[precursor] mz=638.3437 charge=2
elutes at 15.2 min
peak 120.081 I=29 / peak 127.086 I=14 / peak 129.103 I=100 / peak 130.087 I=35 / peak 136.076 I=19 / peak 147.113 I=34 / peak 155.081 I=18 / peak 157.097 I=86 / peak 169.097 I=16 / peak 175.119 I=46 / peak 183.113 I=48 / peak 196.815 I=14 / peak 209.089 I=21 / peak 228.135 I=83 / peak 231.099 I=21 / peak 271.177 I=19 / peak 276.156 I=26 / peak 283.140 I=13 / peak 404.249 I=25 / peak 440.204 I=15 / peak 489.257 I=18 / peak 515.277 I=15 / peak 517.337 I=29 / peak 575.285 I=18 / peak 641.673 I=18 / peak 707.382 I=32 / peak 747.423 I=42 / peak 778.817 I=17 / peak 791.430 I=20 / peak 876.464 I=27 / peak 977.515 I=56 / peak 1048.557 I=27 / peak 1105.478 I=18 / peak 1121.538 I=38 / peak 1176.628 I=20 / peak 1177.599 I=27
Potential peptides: {"VGAATETELKEK": "near certain, 99%"}
Modifications: none
Monoisotopic mass: 1274.6718 Da
Precursor mass error: +0.8 ppm
Share of listed intensity explained: 57%
Bonds covered: 10 of 11
Stretches of unproven order: T7-E8
Labelled peaks:
129.10 a_2
130.09 y_1-NH3
147.11 y_1
157.10 b_2
228.14 b_3
231.10 int(TE)
276.16 y_2
404.25 y_3
489.26 y_8 2+
517.34 y_4
747.42 y_6
876.46 y_7
977.52 y_8
1048.56 y_9
1176.63 y_11

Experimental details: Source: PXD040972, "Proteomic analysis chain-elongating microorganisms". Sample conditions: organism: Clostridium kluyveri-dominated enrichment culture; material: cell pellet; medium: mineral medium. Proteolysis: trypsin. For these measurements the instrument was Q Exactive and fragmentation was done by HCD.